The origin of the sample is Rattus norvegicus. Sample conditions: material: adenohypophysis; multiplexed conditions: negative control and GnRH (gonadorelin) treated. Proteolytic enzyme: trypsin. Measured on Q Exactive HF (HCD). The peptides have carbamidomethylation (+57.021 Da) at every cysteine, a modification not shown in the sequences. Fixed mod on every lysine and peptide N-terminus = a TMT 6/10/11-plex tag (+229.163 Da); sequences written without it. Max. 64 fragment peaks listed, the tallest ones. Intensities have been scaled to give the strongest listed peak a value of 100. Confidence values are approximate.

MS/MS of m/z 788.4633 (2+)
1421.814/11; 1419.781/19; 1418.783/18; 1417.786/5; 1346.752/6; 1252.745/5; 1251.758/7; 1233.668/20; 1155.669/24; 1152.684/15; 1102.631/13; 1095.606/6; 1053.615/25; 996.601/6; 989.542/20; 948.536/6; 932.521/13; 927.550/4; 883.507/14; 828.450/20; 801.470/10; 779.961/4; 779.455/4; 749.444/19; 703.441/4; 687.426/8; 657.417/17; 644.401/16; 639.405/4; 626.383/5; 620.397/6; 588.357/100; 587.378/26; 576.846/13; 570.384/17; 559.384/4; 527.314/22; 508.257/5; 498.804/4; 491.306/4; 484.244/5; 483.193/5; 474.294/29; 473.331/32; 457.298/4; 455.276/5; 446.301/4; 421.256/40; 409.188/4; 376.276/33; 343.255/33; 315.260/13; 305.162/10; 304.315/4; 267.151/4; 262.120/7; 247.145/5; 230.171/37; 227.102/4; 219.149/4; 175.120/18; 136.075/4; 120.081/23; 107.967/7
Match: LMLGPSVLDVFR [almost certain]
Molecular formula: C70[13C]4H123N16[15N]O18S; Theoretical neutral mass: 1574.9057 Da; Precursor error: +4.0 ppm; Explained intensity: 41%; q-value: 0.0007; Specificity: one end was not made by the enzyme
Annotation: y1 175.12; y3 421.26; y8 932.52; y9 989.54; y10 1102.63; y11 1233.67; b1 343.26; b2 474.29; b3 587.38; b4 644.40; b7 927.55; b9 1155.67; y2-NH3 305.16; b4-H2O 626.38; a1 315.26; a2 446.30; a3 559.38; precursor-H2O 2+ 779.46; Imm-F 120.08; cleaved tag 230.17; precursor-H2O 2+ 13C 779.96